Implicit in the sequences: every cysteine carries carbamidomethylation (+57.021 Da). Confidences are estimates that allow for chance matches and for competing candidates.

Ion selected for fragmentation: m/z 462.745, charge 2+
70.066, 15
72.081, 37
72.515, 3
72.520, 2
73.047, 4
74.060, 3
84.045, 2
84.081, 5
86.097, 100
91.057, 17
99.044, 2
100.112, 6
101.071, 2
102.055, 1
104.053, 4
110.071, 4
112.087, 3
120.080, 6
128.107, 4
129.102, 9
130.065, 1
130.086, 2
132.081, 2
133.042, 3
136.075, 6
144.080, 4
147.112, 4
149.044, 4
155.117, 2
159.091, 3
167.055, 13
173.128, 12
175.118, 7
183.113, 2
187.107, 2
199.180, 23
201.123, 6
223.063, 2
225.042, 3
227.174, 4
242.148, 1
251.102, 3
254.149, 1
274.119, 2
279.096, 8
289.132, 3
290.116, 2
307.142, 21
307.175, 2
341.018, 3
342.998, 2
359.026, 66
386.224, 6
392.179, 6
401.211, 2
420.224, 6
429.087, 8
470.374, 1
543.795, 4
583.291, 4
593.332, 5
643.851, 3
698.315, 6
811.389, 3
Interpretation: LLDYLCK (very strong)
PTMs: only the fixed ones
Molecular formula: C42H69N9O12S
Explained intensity: 41%
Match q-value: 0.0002
Protein match: Uncharacterized protein (NITMOv2_3585, A0A0K2GH91)
Taxon: Nitrospira moscoviensis
Neutral mass: 923.475 Da
Stretches of unproven order: none
Assigned peaks: 86.097: imm L/I; 199.180: a2; 307.142: y2; 129.102: y1-H2O; 698.315: y5; 136.075: imm Y; 420.224: y3; 392.179: internal LDY; 84.081: imm K-NH3; 147.112: y1; 583.291: y4; 227.174: b2; 133.042: imm C(cam); 289.132: y2-H2O; 811.389: y6; 290.116: y2-NH3; 130.086: y1-NH3

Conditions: Species of origin: Nitrospira moscoviensis. Recorded for this sample: run type: fraction series; strain: M-1; genome: NZ_CP011801.1; material: cells; medium: NOB mineral salts medium with nitrite; setting: membrane bioreactor, steady state; extract: soluble protein fraction, high pH reversed-phase fractionated; fraction: high pH fraction 5. Protease for the digest: trypsin. MS/MS acquired on Q Exactive.